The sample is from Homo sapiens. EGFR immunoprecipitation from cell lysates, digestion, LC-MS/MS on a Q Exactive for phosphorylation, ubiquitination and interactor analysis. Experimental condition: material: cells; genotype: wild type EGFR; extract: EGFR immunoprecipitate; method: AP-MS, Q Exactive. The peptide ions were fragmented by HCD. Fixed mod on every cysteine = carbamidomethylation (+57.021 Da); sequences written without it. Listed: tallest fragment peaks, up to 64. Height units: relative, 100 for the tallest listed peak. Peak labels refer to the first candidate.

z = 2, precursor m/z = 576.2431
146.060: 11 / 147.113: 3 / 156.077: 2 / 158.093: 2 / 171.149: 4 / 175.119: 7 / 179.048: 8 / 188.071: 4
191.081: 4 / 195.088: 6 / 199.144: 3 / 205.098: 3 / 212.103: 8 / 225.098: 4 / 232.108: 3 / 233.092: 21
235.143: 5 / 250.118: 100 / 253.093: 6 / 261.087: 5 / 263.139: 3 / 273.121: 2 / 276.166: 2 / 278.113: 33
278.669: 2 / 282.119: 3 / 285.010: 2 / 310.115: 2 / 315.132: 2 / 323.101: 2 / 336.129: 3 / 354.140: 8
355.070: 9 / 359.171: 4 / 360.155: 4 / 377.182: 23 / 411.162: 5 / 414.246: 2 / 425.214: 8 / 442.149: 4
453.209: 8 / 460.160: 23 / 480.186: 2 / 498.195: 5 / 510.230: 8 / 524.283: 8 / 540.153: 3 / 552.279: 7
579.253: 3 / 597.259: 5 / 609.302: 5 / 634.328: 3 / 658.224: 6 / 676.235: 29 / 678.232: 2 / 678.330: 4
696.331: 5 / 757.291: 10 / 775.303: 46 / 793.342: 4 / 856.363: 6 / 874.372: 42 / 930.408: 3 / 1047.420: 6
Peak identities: 171.149 is int(VV-CO) | 179.048 is y1 | 195.088 is int(HG) | 199.144 is int(VV) | 225.098 is int(DH-CO) | 235.143 is int(YV-CO) | 250.118 is a2 | 253.093 is int(DH) | 261.087 is b2-NH3 | 263.139 is int(YV) | 278.113 is b2 | 282.119 is int(HGS) | 310.115 is int(DHG) | 323.101 is y3 | 336.129 is int(TDH-H2O) | 354.140 is int(TDH) | 359.171 is b3-H2O | 360.155 is b3-NH3 | 377.182 is b3 | 411.162 is int(TDHG) | 442.149 is y4-H2O | 453.209 is int(VTDH) | 460.160 is y4 | 658.224 is y6-H2O | 676.235 is y6 | 757.291 is y7-H2O | 775.303 is y7 | 856.363 is y8-H2O | 874.372 is y8
Leading candidate: NYVVTDHGSC, 0.99
Calculated monoisotopic mass: 1150.4713 Da
Precursor mass error: +0.3 ppm
Backbone bonds with an ion: 6 of 9
Protein: Epidermal growth factor receptor (EGFR, P00533)
Protein positions: 298-307
Species: Homo sapiens
Neutral mass: 1150.472 Da